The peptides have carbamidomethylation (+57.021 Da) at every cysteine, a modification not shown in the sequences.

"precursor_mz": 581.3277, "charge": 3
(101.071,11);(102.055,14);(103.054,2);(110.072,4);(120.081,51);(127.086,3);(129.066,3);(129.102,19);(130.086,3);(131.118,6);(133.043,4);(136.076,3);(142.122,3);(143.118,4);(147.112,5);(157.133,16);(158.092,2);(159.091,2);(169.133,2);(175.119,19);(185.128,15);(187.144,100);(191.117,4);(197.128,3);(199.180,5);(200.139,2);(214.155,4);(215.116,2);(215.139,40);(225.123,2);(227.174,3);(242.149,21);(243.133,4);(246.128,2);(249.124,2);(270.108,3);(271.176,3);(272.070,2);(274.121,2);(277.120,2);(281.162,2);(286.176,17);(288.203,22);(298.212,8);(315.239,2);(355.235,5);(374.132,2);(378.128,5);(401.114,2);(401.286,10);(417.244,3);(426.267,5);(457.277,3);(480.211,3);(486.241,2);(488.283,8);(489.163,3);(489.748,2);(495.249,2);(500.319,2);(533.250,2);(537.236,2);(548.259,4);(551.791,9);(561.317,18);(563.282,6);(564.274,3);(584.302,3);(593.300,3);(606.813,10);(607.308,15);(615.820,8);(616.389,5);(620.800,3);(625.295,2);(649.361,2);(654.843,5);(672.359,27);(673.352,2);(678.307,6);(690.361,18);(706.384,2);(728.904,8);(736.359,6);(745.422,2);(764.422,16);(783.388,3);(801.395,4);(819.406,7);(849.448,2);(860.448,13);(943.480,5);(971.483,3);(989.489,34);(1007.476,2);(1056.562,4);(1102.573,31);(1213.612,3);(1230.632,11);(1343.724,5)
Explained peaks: [(101.071, "imm(Q)"), (102.055, "imm(E)"), (157.133, "int. LA-CO"), (158.092, "y1-NH3+"), (175.119, "y1+"), (185.128, "int. LA"), (187.144, "a2+"), (197.128, "b2-H2O+"), (199.180, "int. IL-CO"), (200.139, "int. KA"), (214.155, "int. LQ-CO"), (215.139, "b2+"), (225.123, "int. IE-H2O"), (227.174, "int. IL"), (242.149, "int. LQ"), (243.133, "int. IE"), (271.176, "y2-NH3+"), (286.176, "b3+"), (288.203, "y2+"), (298.212, "int. LAI"), (355.235, "int. ILQ"), (417.244, "y3+"), (486.241, "y8-H2O++"), (488.283, "y4+"), (495.249, "y8++"), (551.791, "y9++"), (606.813, "y10-H2O++"), (607.308, "y10-NH3++"), (615.820, "y10++"), (672.359, "y11++"), (728.904, "y12++"), (745.422, "y6+"), (764.422, "y13++"), (860.448, "y7+"), (971.483, "y8-H2O+"), (989.489, "y8+"), (1102.573, "y9+"), (1213.612, "y10-NH3+"), (1230.632, "y10+"), (1343.724, "y11+")]
Rank 1: TLAILQIES[Formyl]EKAELR (high, 90%)
Modifications: formylation on S9 | Monoisotopic mass: 1740.9622 Da | Mass error: -0.5 ppm | Bonds covered: 12 of 14 | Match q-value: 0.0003 | From protein: NADH dehydrogenase [ubiquinone] 1 beta subcomplex subunit 5, mitochondrial (Ndufb5, Q9CQH3) | Location: 136-150 | Residues the ladder does not order: T1-L2, E10-K11

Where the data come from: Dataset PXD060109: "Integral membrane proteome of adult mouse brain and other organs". Material from Mus musculus was analysed. Conditions of this sample: genotype: wild type; material: heart; extract: integral membrane fraction (carbonate-extracted); time: adult. Digestion of the proteins employed trypsin.